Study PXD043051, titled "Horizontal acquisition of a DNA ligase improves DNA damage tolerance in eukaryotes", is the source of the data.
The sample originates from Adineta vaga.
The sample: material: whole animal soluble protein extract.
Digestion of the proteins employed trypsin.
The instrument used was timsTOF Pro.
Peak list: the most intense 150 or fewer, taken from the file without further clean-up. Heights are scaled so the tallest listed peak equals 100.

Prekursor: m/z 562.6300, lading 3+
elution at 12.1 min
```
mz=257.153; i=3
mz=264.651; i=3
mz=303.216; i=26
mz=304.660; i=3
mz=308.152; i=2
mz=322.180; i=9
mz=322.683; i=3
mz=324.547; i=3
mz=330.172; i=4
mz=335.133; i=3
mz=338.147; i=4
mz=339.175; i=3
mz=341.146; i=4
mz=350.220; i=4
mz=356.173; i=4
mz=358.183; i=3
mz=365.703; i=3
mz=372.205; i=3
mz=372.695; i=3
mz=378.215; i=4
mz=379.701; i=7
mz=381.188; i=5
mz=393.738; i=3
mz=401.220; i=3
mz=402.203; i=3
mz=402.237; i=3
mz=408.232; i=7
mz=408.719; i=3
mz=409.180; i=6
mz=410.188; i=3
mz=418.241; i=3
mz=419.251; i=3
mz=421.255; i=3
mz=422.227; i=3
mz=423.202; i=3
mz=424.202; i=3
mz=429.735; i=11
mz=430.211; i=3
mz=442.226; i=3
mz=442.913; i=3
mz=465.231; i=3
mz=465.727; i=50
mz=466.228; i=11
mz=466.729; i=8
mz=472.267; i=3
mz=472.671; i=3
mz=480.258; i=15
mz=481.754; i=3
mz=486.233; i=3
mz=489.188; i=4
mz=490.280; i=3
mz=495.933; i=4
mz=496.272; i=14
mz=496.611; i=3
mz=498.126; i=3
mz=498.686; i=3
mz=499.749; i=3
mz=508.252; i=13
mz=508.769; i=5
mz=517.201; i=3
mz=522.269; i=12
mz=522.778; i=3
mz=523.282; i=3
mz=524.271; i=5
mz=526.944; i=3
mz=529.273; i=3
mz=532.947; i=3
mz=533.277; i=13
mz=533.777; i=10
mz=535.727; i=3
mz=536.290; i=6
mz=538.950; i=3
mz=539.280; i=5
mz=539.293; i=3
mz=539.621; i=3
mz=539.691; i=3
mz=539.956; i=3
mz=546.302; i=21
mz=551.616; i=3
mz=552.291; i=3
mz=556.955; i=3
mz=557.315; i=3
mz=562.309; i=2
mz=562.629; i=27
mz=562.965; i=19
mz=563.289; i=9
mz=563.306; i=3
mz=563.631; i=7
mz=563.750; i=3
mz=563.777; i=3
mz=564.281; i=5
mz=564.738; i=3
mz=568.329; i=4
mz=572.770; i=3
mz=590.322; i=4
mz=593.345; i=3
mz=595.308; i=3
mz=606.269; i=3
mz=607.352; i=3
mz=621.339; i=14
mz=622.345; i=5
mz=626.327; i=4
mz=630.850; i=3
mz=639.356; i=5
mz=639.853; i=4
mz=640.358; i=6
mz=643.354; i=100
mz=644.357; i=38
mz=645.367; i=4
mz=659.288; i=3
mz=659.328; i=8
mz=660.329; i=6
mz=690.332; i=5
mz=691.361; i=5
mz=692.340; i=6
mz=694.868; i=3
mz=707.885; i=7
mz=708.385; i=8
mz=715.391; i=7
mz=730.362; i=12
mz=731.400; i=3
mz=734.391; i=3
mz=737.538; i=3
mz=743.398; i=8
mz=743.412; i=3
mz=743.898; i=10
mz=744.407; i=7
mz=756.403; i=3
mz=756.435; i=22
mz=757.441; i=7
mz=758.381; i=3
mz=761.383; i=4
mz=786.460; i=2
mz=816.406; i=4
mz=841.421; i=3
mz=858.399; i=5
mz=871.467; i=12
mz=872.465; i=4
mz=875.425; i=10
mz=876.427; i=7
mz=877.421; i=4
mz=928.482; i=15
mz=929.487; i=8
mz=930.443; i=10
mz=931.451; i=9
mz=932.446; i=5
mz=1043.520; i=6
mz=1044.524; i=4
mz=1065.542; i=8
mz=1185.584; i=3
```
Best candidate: AEAHVLHGDIPQDKR
Reliability: 99%
Mods: none
Elemental formula: C72H116N24O23
Mass error: +2.2 ppm
Bond coverage: 13 of 14
Neutral mass: 1684.868 Da
Peaks accounted for:
| m/z | ion |
|---|---|
| 264.65 | y4-H2O^2 |
| 303.22 | y2 |
| 322.18 | y5^2 |
| 322.68 | y5^2+i |
| 338.15 | int EAH |
| 341.15 | int PQD |
| 350.22 | int HVL |
| 379.70 | b7^2 |
| 381.19 | a4 |
| 401.22 | y3-NH3 |
| 409.18 | b4 |
| 418.24 | y3 |
| 421.26 | int AHVL |
| 423.20 | int LHGD |
| 465.73 | b9^2 |
| 466.23 | b9^2+i |
| 466.73 | b9^2+2i |
| 480.26 | a5 |
| 495.93 | y13^3 |
| 508.25 | b5 |
| 522.27 | b10^2 |
| 524.27 | y9-H2O^2 |
| 529.27 | y4-NH3 |
| 533.28 | y9^2 |
| 533.78 | y9^2+i |
| 538.95 | y14^3 |
| 539.28 | y14^3+i |
| 546.30 | y4 |
| 556.96 | precursor-NH3^3 |
| 562.63 | precursor^3 |
| 562.97 | precursor^3+i |
| 593.35 | a6 |
| 621.34 | b6 |
| 622.35 | b6+i |
| 626.33 | y5-NH3 |
| 630.85 | y11-NH3^2 |
| 639.36 | y11^2 |
| 639.85 | y11^2+i |
| 643.35 | y5 |
| 644.36 | y5+i |
| 692.34 | b13^2 |
| 707.89 | y12^2 |
| 708.39 | y12^2+i |
| 734.39 | y13-H2O^2 |
| 743.40 | y13^2 |
| 743.90 | y13^2+i |
| 756.44 | y6 |
| 757.44 | y6+i |
| 758.38 | b7 |
| 871.47 | y7 |
| 872.47 | y7+i |
| 928.48 | y8 |
| 929.49 | y8+i |
| 930.44 | b9 |
| 931.45 | b9+i |
| 932.45 | b9+2i |
| 1043.52 | b10 |
| 1044.52 | b10+i |
| 1065.54 | y9 |